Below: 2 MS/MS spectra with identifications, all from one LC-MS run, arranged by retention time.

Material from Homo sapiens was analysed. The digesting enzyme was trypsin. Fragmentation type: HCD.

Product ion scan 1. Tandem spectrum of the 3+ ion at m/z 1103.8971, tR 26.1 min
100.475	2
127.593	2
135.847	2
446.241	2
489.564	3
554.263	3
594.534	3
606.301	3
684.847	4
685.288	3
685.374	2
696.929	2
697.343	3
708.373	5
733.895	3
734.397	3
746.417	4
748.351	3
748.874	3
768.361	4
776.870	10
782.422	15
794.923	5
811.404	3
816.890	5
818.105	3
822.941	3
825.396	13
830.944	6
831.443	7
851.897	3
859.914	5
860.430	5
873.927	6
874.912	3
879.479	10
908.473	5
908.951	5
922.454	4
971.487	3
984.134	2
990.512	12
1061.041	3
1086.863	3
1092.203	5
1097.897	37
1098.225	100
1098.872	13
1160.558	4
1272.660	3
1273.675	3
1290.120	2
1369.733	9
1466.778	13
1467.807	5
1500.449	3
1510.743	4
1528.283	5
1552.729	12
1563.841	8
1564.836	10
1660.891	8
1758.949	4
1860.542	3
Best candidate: [Acetyl]-GRPQGPPQQGGHQQGPPPPPPGKPQGPPPQGGR (prob. 90%)
Species: Homo sapiens
Labelled peaks:
446.241	int(PPPPG)
685.374	y14^2
708.373	y7
733.895	y15^2
734.397	y15^2+i
748.351	b14^2
768.361	b15-NH3^2
776.870	b15^2
782.422	y16^2
816.890	b16-NH3^2
825.396	b16^2
830.944	y17^2
831.443	y17^2+i
860.430	b8
873.927	b17^2
879.479	y18^2
922.454	b18^2
971.487	b9-NH3
990.512	y10
1097.897	prec-H2O^3
1098.225	prec-NH3^3
1272.660	y13
1369.733	y14
1466.778	y15
1552.729	b15
1563.841	y16
1564.836	y16+i
1660.891	y17

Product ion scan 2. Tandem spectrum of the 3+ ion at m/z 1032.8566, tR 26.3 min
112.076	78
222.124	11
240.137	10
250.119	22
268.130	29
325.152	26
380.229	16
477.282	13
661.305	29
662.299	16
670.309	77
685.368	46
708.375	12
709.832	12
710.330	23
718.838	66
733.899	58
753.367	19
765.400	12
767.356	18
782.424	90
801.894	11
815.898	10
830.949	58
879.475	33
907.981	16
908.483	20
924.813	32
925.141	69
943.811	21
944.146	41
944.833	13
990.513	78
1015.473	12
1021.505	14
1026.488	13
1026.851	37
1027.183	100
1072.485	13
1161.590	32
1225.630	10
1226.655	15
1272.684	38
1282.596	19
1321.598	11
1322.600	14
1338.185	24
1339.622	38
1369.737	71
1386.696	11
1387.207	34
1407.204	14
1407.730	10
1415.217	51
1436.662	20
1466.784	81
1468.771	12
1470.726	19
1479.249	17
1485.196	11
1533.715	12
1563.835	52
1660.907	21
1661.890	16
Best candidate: [Acetyl]-PQGPPQQGGHQQGPPPPPPGKPQGPPPQGGR (prob. 99%)
Species: Homo sapiens
Labelled peaks:
112.076	a1
240.137	a2
250.119	b2-H2O
268.130	b2
325.152	b3
380.229	int(PPGK)
477.282	int(PPPGK)
661.305	b13-H2O^2
670.309	b13^2
685.368	y14^2
708.375	y7
709.832	b14-H2O^2
710.330	b14-NH3^2
718.838	b14^2
733.899	y15^2
765.400	y8
767.356	b15^2
782.424	y16^2
815.898	b16^2
830.949	y17^2
879.475	y18^2
907.981	y19^2
908.483	y19^2+i
924.813	y28^3
925.141	y28^3+i
943.811	y29^3
944.146	y29^3+i
990.513	y10
1026.488	b10
1026.851	prec-H2O^3
1027.183	prec-NH3^3
1161.590	y24^2
1225.630	y25^2
1272.684	y13
1282.596	b12
1321.598	b13-H2O
1322.600	b13-NH3
1338.185	y27^2
1339.622	b13
1369.737	y14
1386.696	y28^2
1387.207	y28^2+i
1415.217	y29^2
1436.662	b14
1466.784	y15
1470.726	y30-NH3^2
1479.249	y30^2
1533.715	b15
1563.835	y16
1660.907	y17